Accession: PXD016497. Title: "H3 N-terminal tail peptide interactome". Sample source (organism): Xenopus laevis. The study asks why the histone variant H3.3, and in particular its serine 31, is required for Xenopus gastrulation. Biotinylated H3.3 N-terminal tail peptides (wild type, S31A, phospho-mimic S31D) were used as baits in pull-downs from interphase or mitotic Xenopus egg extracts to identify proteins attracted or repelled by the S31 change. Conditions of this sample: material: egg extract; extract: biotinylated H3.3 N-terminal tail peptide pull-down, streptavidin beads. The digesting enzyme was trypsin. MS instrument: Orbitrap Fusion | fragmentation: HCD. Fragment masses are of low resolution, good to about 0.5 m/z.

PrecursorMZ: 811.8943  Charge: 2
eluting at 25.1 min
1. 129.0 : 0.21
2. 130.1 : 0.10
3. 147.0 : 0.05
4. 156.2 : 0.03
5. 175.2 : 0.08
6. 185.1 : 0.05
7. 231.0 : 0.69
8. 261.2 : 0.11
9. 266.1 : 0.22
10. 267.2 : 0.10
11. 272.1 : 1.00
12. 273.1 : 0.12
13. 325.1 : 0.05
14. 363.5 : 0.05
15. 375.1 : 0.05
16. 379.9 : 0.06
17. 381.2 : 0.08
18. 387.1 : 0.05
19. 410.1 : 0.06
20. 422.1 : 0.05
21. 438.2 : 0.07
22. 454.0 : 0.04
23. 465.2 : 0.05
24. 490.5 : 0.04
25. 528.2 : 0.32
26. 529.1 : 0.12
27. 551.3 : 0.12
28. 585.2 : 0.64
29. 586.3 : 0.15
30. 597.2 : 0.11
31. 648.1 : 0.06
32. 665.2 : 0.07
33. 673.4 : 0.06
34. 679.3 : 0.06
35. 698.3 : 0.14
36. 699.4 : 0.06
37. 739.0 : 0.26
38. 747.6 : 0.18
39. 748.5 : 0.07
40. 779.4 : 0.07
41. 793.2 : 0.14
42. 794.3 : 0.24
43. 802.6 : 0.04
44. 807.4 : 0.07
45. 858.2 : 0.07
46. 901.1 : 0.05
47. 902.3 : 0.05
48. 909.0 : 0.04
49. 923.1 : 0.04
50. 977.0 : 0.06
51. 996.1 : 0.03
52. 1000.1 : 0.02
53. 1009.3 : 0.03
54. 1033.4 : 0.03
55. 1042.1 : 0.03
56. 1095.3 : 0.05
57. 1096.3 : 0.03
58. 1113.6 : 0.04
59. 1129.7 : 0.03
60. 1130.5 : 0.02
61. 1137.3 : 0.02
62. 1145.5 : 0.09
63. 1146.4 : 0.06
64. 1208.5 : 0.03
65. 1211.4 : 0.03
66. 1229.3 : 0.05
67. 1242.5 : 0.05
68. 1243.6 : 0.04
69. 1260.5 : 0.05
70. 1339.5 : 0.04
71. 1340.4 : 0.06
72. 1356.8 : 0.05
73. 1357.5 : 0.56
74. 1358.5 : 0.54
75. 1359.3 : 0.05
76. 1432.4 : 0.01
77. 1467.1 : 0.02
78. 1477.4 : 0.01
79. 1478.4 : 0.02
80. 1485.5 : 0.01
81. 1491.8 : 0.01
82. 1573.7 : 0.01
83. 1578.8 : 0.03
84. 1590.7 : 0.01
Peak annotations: y1 = 147.0, y3 = 381.2, y5 = 597.2, y10 = 1145.5, y11 = 1260.5, y12 = 1357.5, y12^2+ = 679.3, y13^2+ = 747.6, b2 = 266.1, b10 = 1113.6, y1-H2O = 129.0, y12-H2O = 1339.5, b9-NH3 = 1009.3, a5 = 551.3, b13^2+ or y13-H2O^2+ = 739.0, y10 isotope = 1146.4, y12 isotope = 1358.5
Likeliest peptide: KHPDTSVNFSEFSK (secure)
Chemical formula: C72H107N19O24
Error: +0.3 ppm
Bonds covered: 8 of 13
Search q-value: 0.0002